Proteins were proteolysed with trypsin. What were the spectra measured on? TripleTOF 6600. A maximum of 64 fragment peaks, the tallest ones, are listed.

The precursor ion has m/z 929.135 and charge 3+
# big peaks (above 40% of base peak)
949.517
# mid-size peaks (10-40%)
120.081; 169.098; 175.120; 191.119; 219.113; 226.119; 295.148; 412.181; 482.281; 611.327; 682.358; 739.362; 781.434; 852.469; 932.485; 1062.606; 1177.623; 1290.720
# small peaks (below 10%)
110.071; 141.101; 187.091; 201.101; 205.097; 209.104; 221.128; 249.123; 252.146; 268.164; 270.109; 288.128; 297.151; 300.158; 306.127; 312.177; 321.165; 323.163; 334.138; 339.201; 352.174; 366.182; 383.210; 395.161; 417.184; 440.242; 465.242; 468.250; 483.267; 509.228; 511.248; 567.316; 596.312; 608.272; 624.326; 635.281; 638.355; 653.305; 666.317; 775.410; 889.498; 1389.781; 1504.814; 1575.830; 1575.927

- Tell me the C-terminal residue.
  Arginine, R.

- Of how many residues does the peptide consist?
  26 amino acid residues.

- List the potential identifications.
  AFFGETFANPQADVLDIPAVAEVAHR
Estimated probability: 99%

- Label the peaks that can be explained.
  110.071 = imm. H, 120.081 = imm. F, 141.101 = internal PA-CO, 169.098 = internal PA, 175.120 = y1, 191.119 = a2, 201.101 = b2-H2O, 205.097 = internal FG, 209.104 = internal AH, 219.113 = b2, 221.128 = internal TF-CO, 226.119 = internal PQ, 249.123 = internal TF, 268.164 = internal PAV, 295.148 = y2-NH3, 300.158 = internal VAE, 312.177 = y2, 334.138 = internal FGE, 339.201 = internal PAVA, 366.182 = b3, 383.210 = y3, 412.181 = internal PQAD, 482.281 = y4, 511.248 = internal PQADV, 567.316 = internal PAVAEV, 611.327 = y5, 635.281 = b6-H2O, 653.305 = b6, 682.358 = y6, 781.434 = y7, 852.469 = y8, 932.485 = y9-NH3, 949.517 = y9, 1062.606 = y10, 1177.623 = y11, 1290.720 = y12, 1389.781 = y13, 1504.814 = y14, 1575.830 = y15